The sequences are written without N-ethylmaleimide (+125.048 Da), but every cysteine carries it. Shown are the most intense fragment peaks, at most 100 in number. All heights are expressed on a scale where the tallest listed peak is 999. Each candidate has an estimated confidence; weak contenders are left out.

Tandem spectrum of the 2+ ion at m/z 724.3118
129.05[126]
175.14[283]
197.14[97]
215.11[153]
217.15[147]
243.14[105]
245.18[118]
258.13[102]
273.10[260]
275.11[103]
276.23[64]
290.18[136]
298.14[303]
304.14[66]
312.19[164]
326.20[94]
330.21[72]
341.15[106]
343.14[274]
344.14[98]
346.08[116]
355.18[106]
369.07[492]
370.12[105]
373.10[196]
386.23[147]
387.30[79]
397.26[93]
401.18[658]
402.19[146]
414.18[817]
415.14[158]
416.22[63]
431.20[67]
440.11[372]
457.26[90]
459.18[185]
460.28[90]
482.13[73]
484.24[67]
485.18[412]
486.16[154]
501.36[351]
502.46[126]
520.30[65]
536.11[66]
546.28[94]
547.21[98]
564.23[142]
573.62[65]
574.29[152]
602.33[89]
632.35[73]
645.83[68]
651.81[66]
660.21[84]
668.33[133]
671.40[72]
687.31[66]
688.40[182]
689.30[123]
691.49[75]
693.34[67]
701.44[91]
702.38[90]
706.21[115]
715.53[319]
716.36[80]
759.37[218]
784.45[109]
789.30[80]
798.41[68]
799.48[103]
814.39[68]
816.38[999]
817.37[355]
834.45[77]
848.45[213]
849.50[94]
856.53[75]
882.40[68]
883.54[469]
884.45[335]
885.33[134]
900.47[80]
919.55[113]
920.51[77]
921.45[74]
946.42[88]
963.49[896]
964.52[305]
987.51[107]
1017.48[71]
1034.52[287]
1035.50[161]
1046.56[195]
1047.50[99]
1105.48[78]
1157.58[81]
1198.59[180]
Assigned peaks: y(7) = 816.38; y(8) = 963.49; b(3) = 414.18; b(4) = 485.18; y(7) M+1 = 817.37; p-18^2+ = 715.53; y(8) M+1 = 964.52; y(9) = 1034.52; y(1) = 175.14; b(2) = 343.14; y(6) = 759.37; y(3) = 459.18; y(5) = 688.40; y(2) = 312.19; y(9) M+1 = 1035.50; b(3) M+1 = 415.14; b(4) M+1 = 486.16; y(4) = 574.29; a(3) = 386.23; b(2)-17 = 326.20; a(4) = 457.26; y(8)-17 = 946.42; y(10) = 1105.48; b(5) = 632.35; y(9)-17 = 1017.48; y(7)-18 = 798.41
Proposed peptide: CNAAFGANDFHR
P(correct): 0.99
Other candidates: n/a
PTMs: only the fixed ones
Elemental formula: C62H86N20O19S
Calculated monoisotopic mass: 1446.6099 Da
Precursor error: -0.6 ppm
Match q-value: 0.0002
Neutral mass: 1446.609 Da

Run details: Species listed for the study: Homo sapiens and Mus musculus. Proteins were digested with trypsin. Setup: Orbitrap Fusion Lumos, HCD. Fragment tolerance: 0.5 m/z.